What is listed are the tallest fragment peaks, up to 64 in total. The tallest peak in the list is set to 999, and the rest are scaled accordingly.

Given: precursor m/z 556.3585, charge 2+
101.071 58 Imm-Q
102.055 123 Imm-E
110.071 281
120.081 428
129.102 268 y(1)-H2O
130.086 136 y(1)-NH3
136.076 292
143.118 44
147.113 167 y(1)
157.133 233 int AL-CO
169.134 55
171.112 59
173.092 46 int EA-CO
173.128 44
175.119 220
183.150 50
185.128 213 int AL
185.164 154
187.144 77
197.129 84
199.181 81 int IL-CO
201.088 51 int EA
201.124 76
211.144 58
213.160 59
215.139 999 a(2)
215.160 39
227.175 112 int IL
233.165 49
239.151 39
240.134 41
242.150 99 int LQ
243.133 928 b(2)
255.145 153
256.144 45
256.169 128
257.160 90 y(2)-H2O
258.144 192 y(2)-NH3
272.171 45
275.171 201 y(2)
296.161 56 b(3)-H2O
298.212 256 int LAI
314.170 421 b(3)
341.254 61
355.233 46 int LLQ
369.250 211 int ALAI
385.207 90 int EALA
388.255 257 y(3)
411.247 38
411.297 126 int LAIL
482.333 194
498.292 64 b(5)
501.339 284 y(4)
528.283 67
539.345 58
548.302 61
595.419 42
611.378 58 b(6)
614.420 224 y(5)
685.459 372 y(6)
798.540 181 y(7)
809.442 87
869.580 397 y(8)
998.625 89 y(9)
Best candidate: LEALAILLQK (0.99)
Mods: none; Mass error: +1.1 ppm; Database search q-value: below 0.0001; Source protein: E1A-binding protein p400 (EP400, Q96L91); Location: 1900-1909; Organism: Homo sapiens; Precursor neutral mass: 1110.702 Da; Residues whose order the peaks leave open: none

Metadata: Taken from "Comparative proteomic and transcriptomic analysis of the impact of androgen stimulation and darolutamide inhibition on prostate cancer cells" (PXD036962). Sample organism: Homo sapiens. VCaP cells lysed in 5% SDS, trypsin digestion (S-trap), high-pH reverse phase fractionation into 6 fractions, 2 h nanoLC-MS/MS on Q Exactive Plus, label-free quantification with MaxQuant. The digesting enzyme was trypsin. Mass spectrometer: Q Exactive Plus. Fragmentation method: HCD.